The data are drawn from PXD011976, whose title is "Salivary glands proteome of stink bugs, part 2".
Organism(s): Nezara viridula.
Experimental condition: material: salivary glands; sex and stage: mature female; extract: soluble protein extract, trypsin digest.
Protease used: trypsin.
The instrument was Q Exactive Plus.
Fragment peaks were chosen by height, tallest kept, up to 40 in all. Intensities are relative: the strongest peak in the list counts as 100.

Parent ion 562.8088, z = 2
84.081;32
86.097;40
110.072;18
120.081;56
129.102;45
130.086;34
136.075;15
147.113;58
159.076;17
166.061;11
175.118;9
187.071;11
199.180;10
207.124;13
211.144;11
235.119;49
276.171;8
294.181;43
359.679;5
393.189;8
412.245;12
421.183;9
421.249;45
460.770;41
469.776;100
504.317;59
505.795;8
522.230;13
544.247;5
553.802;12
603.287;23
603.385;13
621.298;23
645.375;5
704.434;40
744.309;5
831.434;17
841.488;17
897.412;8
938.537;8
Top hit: DAPHTVPLFK
Confidence: confident
Mass error: +0.4 ppm
Protein: Peptidase A1 domain-containing protein (NEZAVI_LOCUS11329, A0A9P0HIA7)
Organism: Nezara viridula
Precursor neutral mass: 1123.603 Da
Stretches of unproven order: D1-A2
Assigned peaks:
469.776	y8++
504.317	y4
147.113	y1
120.081	F immonium
235.119	internal PH
421.249	y7++
129.102	y1-H2O
294.181	y2
460.770	y8-H2O++
704.434	y6
86.097	L/I immonium
130.086	y1-NH3
84.081	K-NH3 immonium
621.298	b6
603.287	b6-H2O
110.072	H immonium
831.434	b8
841.488	y7
159.076	a2
207.124	internal PH-CO
522.230	b5
603.385	y5
553.802	p-H2O++
412.245	y7-H2O++
211.144	internal PL
187.071	b2
421.183	b4
276.171	y2-H2O
393.189	a4
938.537	y8
645.375	internal PHTVPL
359.679	b7++